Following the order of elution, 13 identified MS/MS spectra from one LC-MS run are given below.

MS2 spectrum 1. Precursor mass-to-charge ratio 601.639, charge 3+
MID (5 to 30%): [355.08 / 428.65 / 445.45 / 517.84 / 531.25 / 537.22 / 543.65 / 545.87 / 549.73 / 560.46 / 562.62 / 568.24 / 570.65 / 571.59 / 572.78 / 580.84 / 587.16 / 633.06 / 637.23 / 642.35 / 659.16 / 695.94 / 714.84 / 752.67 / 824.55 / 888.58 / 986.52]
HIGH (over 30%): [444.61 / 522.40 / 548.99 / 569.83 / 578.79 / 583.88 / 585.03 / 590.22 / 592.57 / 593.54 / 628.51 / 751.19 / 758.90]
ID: ASKEDQQKHNDFVTR
Est. probability: 0.99
Explained peaks: 751.19 = y6, 758.90 = y12++, 583.88 = b10++, 548.99 = y13+++, 522.40 = y4, 444.61 = y7++, 888.58 = y7, 517.84 = b9-H2O++, 531.25 = b5, 637.23 = y10++ or y5, 642.35 = b6-NH3, 714.84 = b12++

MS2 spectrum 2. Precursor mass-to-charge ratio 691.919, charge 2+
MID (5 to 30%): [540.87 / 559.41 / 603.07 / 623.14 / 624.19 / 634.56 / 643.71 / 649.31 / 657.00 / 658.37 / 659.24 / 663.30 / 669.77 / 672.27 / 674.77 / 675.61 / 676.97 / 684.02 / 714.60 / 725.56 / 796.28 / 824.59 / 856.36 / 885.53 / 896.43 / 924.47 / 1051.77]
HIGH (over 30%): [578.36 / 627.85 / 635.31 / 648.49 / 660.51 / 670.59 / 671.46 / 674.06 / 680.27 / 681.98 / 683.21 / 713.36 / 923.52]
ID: LIRDVQVVQNAK
Est. probability: 0.99
Explained peaks: 923.52 = b8, 635.31 = y11++, 824.59 = b7, 1051.77 = b9, 924.47 = b8 13C, 885.53 = y8, 658.37 = y6, 559.41 = y5, 725.56 = b6

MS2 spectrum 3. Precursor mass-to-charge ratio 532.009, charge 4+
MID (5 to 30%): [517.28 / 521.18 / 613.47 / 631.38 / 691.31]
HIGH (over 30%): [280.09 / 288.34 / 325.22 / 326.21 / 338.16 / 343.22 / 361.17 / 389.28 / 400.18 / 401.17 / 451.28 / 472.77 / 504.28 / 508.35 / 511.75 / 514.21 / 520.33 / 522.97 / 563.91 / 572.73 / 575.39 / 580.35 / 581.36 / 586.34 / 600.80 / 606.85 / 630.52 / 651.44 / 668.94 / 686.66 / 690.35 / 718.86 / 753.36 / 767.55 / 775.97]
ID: C(+57.02)FEDNSLVKDQVDADGKGK
Est. probability: 0.99
Explained peaks: 630.52 = y12++, 690.35 = y7, 504.28 = y5, 575.39 = y6, 775.97 = b13++, 389.28 = y4, 668.94 = b11++, 753.36 = b6, 280.09 = a2, 691.31 = y7 13C

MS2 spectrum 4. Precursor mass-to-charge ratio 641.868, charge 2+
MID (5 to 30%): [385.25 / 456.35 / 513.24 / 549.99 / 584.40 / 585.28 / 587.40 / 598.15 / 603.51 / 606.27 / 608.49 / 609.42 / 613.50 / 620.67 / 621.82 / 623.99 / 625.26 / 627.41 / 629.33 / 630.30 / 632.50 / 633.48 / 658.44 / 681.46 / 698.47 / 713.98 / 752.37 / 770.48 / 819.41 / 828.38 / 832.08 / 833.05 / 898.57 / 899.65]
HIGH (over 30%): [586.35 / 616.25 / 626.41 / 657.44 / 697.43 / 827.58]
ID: ALAEAGIAPQSVR
Est. probability: 0.99
Explained peaks: 586.35 = y5, 657.44 = y6, 626.41 = b7, 697.43 = b8, 827.58 = y8, 587.40 = y5 13C, 658.44 = y6 13C, 513.24 = b6, 770.48 = y7, 627.41 = b7 13C, 828.38 = y8 13C, 456.35 = b5, 608.49 = b7-H2O, 898.57 = y9, 385.25 = b4, 549.99 = y11++, 698.47 = b8 13C, 899.65 = y9 13C

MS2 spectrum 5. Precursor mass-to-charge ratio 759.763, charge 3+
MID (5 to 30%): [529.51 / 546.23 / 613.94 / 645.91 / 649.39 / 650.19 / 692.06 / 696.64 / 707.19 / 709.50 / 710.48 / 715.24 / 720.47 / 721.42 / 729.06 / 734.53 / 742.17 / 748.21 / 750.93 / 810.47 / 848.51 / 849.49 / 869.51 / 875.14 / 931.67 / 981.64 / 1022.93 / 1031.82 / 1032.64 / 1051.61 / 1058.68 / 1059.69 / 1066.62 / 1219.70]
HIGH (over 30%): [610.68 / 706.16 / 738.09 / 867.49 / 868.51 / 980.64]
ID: SKTVINTDKAPAAIGTYSQAIK
Est. probability: 0.99
Explained peaks: 706.16 = b14++, 867.49 = y8, 868.51 = y8 13C, 980.64 = y9, 610.68 = y12++, 649.39 = b13++, 1031.82 = y20++, 981.64 = y9 13C, 1058.68 = b10, 734.53 = b15++, 810.47 = y7, 529.51 = b5, 931.67 = y18++, 709.50 = y6, 849.49 = y8-H2O, 875.14 = y17++, 613.94 = b12++, 1051.61 = y10, 645.91 = y13++, 1219.70 = y12, 1059.69 = b10 13C

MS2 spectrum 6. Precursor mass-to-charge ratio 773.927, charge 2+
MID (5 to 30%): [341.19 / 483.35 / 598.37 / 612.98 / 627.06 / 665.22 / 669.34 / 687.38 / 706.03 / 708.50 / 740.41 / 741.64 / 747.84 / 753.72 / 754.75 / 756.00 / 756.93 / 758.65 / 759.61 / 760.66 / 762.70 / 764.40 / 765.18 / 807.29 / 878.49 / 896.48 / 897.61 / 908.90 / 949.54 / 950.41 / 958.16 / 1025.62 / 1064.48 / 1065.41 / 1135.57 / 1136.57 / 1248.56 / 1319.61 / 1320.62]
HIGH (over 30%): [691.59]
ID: VKALADAAREGGLEF
Est. probability: 0.99
Explained peaks: 691.59 = b14++, 627.06 = b13++, 949.54 = y9, 765.18 = p-H2O++, 878.49 = y8 or b9-H2O, 598.37 = b6, 1135.57 = y11, 1064.48 = y10, 1319.61 = y13, 1320.62 = y13 13C, 1136.57 = y11 13C, 669.34 = b7, 740.41 = b8, 807.29 = y7, 896.48 = b9, 1248.56 = y12, 950.41 = y9 13C, 1025.62 = b10, 1065.41 = y10 13C, 483.35 = b5

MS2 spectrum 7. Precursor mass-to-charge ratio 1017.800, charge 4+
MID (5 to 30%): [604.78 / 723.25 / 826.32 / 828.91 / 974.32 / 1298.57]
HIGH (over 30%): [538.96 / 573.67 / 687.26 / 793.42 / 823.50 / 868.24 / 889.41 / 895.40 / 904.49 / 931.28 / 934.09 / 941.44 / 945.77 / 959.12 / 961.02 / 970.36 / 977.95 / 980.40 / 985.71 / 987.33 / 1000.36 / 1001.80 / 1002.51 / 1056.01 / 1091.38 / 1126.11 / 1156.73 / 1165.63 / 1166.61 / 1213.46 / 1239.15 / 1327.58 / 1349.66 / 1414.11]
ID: HSKPNPMLGVQGGIVEKEAPLHVSNVAIFNAETNKADR
Est. probability: 0.90
Explained peaks: 1349.66 = y12, 904.49 = y8, 987.33 = b19++, 1165.63 = y10, 1166.61 = y10 13C, 723.25 = y20+++

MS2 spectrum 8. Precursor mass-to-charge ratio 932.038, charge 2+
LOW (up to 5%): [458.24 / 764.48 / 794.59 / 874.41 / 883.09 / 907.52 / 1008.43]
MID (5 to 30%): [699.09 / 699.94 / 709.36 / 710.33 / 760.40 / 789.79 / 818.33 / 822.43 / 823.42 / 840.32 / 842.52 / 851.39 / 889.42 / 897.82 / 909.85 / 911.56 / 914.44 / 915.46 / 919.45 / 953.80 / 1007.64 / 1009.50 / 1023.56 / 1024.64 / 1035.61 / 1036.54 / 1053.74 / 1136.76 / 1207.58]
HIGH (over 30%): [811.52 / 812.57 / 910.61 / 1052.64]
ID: EGVQQNAILVPQQAVIR
Est. probability: 0.90
Explained peaks: 811.52 = y7, 910.61 = y8, 1052.64 = b10, 812.57 = y7 13C, 1023.56 = y9, 709.36 = b7-H2O, 911.56 = y8 13C, 1024.64 = y9 13C, 840.32 = b8, 1053.74 = b10 13C, 1035.61 = b10-NH3, 822.43 = b8-H2O, 1136.76 = y10, 1036.54 = b10-NH3 13C, 458.24 = y4, 794.59 = y7-NH3

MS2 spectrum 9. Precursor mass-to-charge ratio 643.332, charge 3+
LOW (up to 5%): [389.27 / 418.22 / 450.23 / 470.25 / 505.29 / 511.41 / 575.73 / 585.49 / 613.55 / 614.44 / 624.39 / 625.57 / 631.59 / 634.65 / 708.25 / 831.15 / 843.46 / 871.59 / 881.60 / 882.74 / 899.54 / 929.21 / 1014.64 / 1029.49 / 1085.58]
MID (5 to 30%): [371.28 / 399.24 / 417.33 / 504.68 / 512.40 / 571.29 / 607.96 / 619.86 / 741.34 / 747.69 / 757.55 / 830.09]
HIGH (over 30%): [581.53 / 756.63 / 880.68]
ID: APTFPESIADGTVATWHK
Est. probability: 0.99
Explained peaks: 756.63 = y14++, 880.68 = y16++, 581.53 = y16-H2O+++, 619.86 = y17+++, 830.09 = y15++, 504.68 = y14+++, 747.69 = y14-H2O++ or y14-NH3++, 571.29 = y4, 417.33 = b4, 399.24 = b4-H2O, 371.28 = y6++, 741.34 = y6, 624.39 = y5-H2O, 843.46 = b8, 1014.64 = y9, 899.54 = y8, 1085.58 = y10, 418.22 = b4 13C, 470.25 = y3, 1029.49 = b10, 929.21 = y17++

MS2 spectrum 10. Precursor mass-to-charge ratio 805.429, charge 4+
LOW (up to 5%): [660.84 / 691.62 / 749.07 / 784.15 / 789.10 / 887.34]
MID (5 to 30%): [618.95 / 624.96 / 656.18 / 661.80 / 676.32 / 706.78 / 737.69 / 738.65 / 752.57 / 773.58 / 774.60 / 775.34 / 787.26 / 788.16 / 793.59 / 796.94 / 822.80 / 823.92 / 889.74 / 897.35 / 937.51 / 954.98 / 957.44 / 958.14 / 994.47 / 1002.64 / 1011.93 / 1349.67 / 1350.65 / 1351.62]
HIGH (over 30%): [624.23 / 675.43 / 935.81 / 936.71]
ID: WYGQPHGAPELLPEAVYGLPEVNREQIR
Est. probability: 0.90
Explained peaks: 935.81 = y16++, 624.23 = y16+++, 675.43 = b12++, 737.69 = y12++, 661.80 = y17+++, 787.26 = y13++, 618.95 = b11++, 1349.67 = b12, 1350.65 = b12 13C, 822.80 = y14++, 957.44 = y26+++, 994.47 = b9, 1011.93 = y27+++, 954.98 = b17++, 897.35 = b8

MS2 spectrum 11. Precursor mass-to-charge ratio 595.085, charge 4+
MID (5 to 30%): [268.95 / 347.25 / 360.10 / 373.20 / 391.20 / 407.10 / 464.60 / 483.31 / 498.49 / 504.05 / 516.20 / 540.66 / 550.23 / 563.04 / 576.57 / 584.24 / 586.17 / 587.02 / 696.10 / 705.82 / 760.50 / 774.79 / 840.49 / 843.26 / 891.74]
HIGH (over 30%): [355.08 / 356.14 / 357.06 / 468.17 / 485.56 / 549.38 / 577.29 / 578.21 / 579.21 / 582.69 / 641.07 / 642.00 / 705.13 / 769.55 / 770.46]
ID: KPEQLPFEQVADSIREHLLK
Est. probability: 0.90
Explained peaks: 705.13 = y12++, 769.55 = y13++, 641.07 = y11++, 355.08 = b3, 485.56 = b8++, 549.38 = b9++, 483.31 = b4, 840.49 = b7, 498.49 = y8++, 696.10 = y12-H2O++, 843.26 = y14++, 347.25 = b6++, 891.74 = y15++, 373.20 = y3

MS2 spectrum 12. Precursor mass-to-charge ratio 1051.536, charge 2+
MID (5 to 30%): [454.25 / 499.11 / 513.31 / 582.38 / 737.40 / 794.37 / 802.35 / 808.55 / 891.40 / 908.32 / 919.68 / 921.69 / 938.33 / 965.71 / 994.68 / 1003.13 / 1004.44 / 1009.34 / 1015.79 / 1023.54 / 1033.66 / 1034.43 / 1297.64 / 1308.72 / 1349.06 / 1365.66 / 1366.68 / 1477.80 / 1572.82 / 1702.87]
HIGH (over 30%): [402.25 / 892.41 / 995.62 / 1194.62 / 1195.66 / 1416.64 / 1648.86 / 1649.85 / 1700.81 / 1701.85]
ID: LPQDPWGNPYQYLQPGTK
Est. probability: 0.90
Explained peaks: 1194.62 = y10, 402.25 = y4, 1700.81 = b14, 1648.86 = y14, 1701.85 = b14 13C, 1195.66 = y10 13C, 908.32 = b8, 454.25 = b4, 1572.82 = b13, 891.40 = b8-NH3, 794.37 = b7, 513.31 = y5-NH3, 1308.72 = y11, 737.40 = b6, 1365.66 = y12

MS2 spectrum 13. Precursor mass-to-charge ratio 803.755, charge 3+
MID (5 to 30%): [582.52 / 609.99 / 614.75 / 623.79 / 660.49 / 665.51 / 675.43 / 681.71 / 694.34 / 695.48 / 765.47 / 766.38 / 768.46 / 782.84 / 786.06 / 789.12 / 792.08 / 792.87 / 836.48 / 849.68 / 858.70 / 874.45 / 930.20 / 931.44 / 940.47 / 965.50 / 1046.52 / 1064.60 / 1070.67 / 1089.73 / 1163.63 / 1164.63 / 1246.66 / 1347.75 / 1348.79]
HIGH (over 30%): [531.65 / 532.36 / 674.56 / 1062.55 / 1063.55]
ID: AYDIRGVVGDSLTPEAAYWIGR
Est. probability: 0.99
Explained peaks: 1062.55 = y9, 531.65 = y9++, 674.56 = b13++, 1063.55 = y9 13C, 665.51 = b13-H2O++, 582.52 = y10++, 1347.75 = b13, 765.47 = y6, 694.34 = y5, 836.48 = y7, 768.46 = y14++, 1163.63 = y10, 874.45 = b8, 1348.79 = b13 13C, 1089.73 = b20++, 858.70 = b17++ or y16-H2O++, 1246.66 = b12, 623.79 = b12++, 965.50 = y8, 695.48 = y5 13C, 849.68 = b17-H2O++, 766.38 = y6 13C, 1046.52 = b10, 1164.63 = y10 13C

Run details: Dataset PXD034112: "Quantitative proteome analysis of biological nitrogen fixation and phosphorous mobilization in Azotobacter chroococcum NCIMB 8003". Digestion protease: trypsin. The instrument in this experiment was Orbitrap Fusion; ions were fragmented by CID. The fragment scans are low resolution (about ±0.5 m/z).